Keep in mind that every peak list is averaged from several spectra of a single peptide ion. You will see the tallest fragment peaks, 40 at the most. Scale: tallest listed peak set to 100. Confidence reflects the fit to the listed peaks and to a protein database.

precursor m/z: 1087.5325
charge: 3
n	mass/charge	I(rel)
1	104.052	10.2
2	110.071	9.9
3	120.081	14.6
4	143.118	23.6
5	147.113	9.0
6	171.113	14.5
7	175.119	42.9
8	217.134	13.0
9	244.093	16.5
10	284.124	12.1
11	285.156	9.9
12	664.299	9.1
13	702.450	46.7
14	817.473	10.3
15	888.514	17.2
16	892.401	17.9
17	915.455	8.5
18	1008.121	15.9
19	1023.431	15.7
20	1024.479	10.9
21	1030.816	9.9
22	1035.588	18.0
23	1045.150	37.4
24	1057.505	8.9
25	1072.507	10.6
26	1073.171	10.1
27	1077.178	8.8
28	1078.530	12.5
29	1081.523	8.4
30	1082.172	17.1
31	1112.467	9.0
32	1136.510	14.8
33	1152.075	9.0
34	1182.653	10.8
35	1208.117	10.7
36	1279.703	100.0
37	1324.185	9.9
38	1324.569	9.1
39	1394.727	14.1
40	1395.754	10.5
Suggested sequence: GINESDMVLMPDASTAVIDPFFADSTLIIR with a sodium ion in place of a proton (+21.982 Da); the site is not settled
Match probability: 0.90
Matched peaks: {"104.052": "imm(M)", "120.081": "imm(F)", "143.118": "a2+", "171.113": "b2+", "175.119": "y1+", "244.093": "int. NE", "284.124": "int. PDA", "285.156": "b3+", "702.450": "y6+", "817.473": "y7+", "888.514": "y8+", "1030.816": "y28+++", "1035.588": "y9+", "1081.523": "precursor-H2O+++", "1112.467": "b10+", "1182.653": "y10+", "1279.703": "y11+", "1394.727": "y12+"}

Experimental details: organism=Escherichia coli. Precursor fragmentation: HCD.